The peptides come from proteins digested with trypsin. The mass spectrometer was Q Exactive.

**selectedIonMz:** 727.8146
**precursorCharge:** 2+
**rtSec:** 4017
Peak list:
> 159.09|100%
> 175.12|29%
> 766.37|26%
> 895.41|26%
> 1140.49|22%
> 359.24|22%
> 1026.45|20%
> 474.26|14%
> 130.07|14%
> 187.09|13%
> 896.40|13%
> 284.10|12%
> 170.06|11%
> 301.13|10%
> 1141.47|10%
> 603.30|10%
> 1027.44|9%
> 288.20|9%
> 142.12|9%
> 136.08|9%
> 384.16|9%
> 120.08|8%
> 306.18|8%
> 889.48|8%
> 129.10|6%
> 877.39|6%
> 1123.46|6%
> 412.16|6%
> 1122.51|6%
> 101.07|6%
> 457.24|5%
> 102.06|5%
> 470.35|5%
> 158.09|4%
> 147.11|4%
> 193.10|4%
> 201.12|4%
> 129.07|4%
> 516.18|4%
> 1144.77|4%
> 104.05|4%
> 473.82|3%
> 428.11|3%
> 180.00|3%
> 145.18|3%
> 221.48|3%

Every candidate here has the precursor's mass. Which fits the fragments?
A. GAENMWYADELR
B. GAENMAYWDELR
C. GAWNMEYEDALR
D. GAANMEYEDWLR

Result: C, GAWNMEYEDALR.

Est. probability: 0.90
Labelled peaks: imm W (159.09); y(1) (175.12); y(6) (766.37); y(7) (895.41); y(9) (1140.49); y(3) (359.24); y(8) (1026.45); y(4) (474.26); int. WN (301.13); y(5) (603.30); y(2) (288.20); imm Y (136.08); y(7)-H2O (877.39); y(9)-NH3 (1123.46); b(4)-NH3 (412.16); a(2) (101.07); y(4)-NH3 (457.24); imm E (102.06); y(1)-NH3 (158.09); b(2) (129.07); imm M (104.05)